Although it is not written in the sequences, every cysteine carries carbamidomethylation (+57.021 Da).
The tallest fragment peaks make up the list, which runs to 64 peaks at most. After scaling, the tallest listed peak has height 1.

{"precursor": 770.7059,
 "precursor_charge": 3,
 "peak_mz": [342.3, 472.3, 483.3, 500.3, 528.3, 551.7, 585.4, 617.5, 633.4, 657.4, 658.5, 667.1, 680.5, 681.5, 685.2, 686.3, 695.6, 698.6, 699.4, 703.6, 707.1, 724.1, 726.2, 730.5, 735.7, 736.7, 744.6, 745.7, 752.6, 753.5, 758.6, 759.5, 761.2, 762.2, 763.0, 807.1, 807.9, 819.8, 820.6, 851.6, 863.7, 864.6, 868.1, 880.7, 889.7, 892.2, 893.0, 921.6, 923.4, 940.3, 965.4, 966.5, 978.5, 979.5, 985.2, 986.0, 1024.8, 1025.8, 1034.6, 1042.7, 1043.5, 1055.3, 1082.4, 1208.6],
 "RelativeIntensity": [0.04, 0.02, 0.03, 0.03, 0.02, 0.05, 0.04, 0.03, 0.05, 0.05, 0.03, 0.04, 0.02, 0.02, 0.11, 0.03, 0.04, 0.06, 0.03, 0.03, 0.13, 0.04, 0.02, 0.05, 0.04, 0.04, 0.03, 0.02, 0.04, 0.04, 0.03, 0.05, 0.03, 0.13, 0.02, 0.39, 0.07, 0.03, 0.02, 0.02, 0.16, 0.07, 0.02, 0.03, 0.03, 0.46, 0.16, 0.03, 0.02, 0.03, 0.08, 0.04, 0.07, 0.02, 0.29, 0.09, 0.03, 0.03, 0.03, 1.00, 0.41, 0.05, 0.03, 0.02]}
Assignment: LIDWGLAEFYHPGMEYNVR
Estimated confidence: 0.99
Other contenders: nothing close
Modifications: none
Molecular formula: C108H152N26O29S
Calculated mass: 2309.0939 Da
Explained intensity: 52%
Cleavages seen: 8 of 18
Source protein: non-specific serine/threonine protein kinase (CGI_10009680, K1PUX5)
Organism: Magallana gigas
Interpreted peaks:
b3	342.3
b4	528.3
b5	585.4
y10++	633.4
b6	698.6
b6 13C	699.4
y11++	707.1
y13++	807.1
y14++	863.7
y15++	892.2
y16++	985.2
y17++	1042.7
b10	1208.6

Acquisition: Sample organism: Magallana gigas. Recorded for this sample: material: gill mitochondria; extract: phosphoprotein-enriched mitochondrial proteins. Digestion enzyme: trypsin. Fragment masses are of low resolution, good to about 0.5 m/z.